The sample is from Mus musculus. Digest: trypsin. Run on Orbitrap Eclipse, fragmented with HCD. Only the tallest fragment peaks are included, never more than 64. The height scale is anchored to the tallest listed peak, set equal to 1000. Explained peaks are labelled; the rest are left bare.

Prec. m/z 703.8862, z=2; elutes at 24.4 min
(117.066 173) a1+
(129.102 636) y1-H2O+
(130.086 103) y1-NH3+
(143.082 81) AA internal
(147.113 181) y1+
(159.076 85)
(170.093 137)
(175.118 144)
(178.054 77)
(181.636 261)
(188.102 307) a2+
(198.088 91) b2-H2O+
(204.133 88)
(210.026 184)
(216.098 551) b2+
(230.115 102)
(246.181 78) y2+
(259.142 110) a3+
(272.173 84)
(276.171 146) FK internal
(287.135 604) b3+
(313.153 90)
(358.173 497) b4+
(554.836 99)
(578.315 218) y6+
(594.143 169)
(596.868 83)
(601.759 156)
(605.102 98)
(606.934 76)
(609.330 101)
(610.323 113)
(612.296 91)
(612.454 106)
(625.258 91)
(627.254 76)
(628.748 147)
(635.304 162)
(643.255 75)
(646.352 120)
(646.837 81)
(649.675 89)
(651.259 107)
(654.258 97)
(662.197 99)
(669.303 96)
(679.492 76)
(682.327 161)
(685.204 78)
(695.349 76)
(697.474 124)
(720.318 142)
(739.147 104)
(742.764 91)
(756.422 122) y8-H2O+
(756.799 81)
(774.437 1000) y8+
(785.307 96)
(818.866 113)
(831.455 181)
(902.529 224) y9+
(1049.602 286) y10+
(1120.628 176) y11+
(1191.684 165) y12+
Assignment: (cam)-SAAAFKPVGSTSVK [likely]